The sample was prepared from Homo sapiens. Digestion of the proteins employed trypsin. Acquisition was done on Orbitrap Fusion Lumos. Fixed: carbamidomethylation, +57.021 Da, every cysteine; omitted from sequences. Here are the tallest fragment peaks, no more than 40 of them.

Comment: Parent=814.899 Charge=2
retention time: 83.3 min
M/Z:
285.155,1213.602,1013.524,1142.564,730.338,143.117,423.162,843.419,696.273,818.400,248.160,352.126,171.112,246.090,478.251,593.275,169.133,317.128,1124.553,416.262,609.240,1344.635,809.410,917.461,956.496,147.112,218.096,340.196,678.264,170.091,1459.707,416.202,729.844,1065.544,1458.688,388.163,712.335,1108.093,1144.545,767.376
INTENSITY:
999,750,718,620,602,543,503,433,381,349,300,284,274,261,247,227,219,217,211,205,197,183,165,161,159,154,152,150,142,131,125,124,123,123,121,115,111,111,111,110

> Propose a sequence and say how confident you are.
1) AVNMAEGIIHDTETK (confidence 0.99)

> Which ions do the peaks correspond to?
285.155 → b3
1213.602 → y11
1013.524 → y9
1142.564 → y10
730.338 → y6
143.117 → a2
843.419 → y7
248.160 → y2
171.112 → b2
246.090 → internal NM
478.251 → y4
593.275 → y5
317.128 → internal NMA
1124.553 → y10-H2O
1344.635 → y12
956.496 → y8
147.112 → y1
218.096 → internal NM-CO
729.844 → y13²⁺
1458.688 → y13